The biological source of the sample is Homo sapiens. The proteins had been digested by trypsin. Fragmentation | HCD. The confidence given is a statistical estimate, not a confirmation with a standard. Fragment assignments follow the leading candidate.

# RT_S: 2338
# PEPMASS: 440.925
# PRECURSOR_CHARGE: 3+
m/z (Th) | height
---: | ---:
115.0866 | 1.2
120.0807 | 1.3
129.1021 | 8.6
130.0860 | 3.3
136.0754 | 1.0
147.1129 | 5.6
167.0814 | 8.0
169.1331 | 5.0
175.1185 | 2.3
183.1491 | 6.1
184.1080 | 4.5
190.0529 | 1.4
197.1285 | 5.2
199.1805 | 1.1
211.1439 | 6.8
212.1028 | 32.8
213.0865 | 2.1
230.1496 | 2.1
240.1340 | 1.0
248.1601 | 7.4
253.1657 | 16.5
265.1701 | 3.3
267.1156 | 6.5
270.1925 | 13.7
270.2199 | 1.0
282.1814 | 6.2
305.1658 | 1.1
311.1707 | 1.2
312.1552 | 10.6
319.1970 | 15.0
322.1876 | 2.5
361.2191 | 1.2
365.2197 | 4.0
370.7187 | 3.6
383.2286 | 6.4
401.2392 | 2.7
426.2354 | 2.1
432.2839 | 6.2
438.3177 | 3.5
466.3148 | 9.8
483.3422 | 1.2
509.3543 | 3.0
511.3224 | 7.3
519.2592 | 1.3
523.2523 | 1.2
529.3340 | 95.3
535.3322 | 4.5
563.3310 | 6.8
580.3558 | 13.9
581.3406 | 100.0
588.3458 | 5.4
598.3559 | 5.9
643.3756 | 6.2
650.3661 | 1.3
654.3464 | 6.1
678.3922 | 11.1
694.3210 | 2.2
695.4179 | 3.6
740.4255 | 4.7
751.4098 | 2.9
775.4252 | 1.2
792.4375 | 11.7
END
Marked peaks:
mz,ion
129.10,y1-H2O
130.09,y1-NH3
147.11,y1
169.13,internal-PV-CO
175.12,b3-H2O 2+
183.15,internal-PL-CO
184.11,internal-PN-CO
197.13,internal-PV
211.14,internal-PL
212.10,internal-PN
213.09,internal-N[+0.9840]P
230.15,y2-H2O
248.16,y2
253.17,b2-NH3
265.17,y5 2+
270.19,b2
282.18,internal-PLA
312.16,internal-PVN[+0.9840]
319.20,y3
370.72,y7 2+
383.23,internal-PLAT
432.28,y4
438.32,a4
466.31,b4
511.32,y5-H2O
523.25,internal-PVN[+0.9840]PN
529.33,y5
563.33,b5-H2O
581.34,b5
643.38,y6
678.39,b6
740.43,y7
792.44,b7
Possible identities:
#1 LRPVN[+0.9840]PNPLATK - firm, 99%
Modifications: deamidation on N5
Calculated monoisotopic mass: 1319.7561 Da
Bonds covered: 9 of 11
Neutral mass: 1319.753 Da
Stretches of unproven order: L1-R2, P3-V4